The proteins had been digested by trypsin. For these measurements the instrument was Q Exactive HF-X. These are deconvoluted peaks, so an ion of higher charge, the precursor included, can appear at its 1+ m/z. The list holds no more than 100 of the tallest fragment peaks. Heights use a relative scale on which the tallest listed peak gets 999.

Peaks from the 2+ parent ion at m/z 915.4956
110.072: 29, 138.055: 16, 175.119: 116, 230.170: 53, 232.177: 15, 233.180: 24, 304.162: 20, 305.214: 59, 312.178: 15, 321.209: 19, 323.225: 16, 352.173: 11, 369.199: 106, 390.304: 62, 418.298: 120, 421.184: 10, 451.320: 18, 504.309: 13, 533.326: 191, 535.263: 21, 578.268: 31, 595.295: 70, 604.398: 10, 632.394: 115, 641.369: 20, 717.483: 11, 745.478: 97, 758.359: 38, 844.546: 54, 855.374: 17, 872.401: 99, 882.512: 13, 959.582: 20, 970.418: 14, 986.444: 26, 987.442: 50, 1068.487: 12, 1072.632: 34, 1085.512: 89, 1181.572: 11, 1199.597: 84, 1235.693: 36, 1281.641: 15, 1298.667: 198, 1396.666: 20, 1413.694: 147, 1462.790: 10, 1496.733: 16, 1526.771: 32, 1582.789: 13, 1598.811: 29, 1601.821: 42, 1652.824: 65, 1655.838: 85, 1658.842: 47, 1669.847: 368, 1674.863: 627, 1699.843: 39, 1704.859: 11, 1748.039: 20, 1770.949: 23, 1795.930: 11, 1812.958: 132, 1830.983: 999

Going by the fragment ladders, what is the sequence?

With a charge of 2+, the precursor at m/z 915.4956 amounts to 1828.977 Da as a neutral molecule.

y ions read from the C-terminal end; the starting point is water plus a proton (19.018):
y1 175.119: +156.101 = R
y2 312.178: +137.059 = H
y3 369.199: +57.021 = G
y5 595.295: +226.096 = a mass that would fit E + P
y6 758.359: +163.064 = Y
y7 872.401: +114.042 = N
y8 986.444: +114.043 = N
y9 1085.512: +99.068 = V
The whole peptide (MH+) lies 744.47 above the last y ion, matching a stretch that the mass alone does not identify

b ladder as read from the N-terminus, with a proton (1.007) as the base:
b1 418.298: +417.291 = L/I with the terminal +304.21
b2 533.326: +115.028 = D
b3 632.394: +99.068 = V
b4 745.478: +113.084 = L/I
b5 844.546: +99.068 = V
b7 1072.632: +228.086 = a mass that would fit M + P, or N + N
b8 1235.693: +163.061 = Y

Result: [TMTpro]-LDVLVNNY<gap 226.096>GHR, incomplete where a mass is shown. Each L may be isoleucine.

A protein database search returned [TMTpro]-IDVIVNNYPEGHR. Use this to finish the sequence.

226.096 = PE (calculated 226.095)
Its calculated mass is 1828.976 Da, and the precursor gives 1828.977.

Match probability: 99%
Matched peaks: 110.072 imm H, 175.119 y1+, 305.214 whole tag, 312.178 y2+, 352.173 y3-NH3+, 369.199 y3+, 390.304 a1+, 418.298 b1+, 421.184 internal PEGH, 533.326 b2+, 578.268 y5-NH3+, 595.295 y5+, 604.398 a3+, 632.394 b3+, 717.483 a4+, 745.478 b4+, 758.359 y6+, 844.546 b5+, 855.374 y7-NH3+, 872.401 y7+, 986.444 y8+, 1068.487 y9-NH3+, 1072.632 b7+, 1085.512 y9+, 1181.572 y10-NH3+, 1235.693 b8+